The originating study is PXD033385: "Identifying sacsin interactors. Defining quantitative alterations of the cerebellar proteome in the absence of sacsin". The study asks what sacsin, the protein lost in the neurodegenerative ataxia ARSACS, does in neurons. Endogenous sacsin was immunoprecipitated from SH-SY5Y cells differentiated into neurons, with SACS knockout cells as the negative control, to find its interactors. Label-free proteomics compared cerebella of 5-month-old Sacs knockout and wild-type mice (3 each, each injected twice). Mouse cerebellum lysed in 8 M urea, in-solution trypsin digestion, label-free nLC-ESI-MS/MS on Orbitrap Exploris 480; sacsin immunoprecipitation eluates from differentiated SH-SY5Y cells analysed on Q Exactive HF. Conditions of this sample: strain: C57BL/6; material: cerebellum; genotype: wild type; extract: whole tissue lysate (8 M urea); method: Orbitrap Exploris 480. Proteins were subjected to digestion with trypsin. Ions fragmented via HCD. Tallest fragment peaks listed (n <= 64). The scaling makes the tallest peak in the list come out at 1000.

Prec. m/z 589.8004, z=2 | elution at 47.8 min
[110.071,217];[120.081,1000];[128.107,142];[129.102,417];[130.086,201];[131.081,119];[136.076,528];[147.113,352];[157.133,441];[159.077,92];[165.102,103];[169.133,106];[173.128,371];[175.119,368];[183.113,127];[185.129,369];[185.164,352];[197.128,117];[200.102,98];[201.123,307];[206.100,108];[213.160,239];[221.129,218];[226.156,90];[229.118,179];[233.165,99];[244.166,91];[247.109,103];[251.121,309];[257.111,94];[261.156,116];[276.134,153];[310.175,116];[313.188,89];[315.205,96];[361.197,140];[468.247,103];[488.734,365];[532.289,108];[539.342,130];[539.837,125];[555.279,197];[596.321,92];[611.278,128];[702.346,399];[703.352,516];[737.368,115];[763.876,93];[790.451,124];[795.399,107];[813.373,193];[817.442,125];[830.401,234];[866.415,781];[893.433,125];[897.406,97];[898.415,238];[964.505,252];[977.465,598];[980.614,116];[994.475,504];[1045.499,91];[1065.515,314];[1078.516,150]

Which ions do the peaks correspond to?
y1 +R 175.119
y2 +W 361.197
y5 +DNL 703.352
y6 +Y 866.415
y7 +Q 994.475
y8 +A 1065.515
b2 +LA 185.129
b3 +Q 313.188
y7-H2O(2+) 488.734
a2 157.133
imm. Y 136.076

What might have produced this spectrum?
LAQYDNLWR
Confidence in the match: 95%
Probably mixed in: VTFQFSYGTK (2+, m/z 589.30): y1 147.113, b2 201.123, y4 468.247, y5 555.279, y6 702.346, y7 830.401, y9 1078.516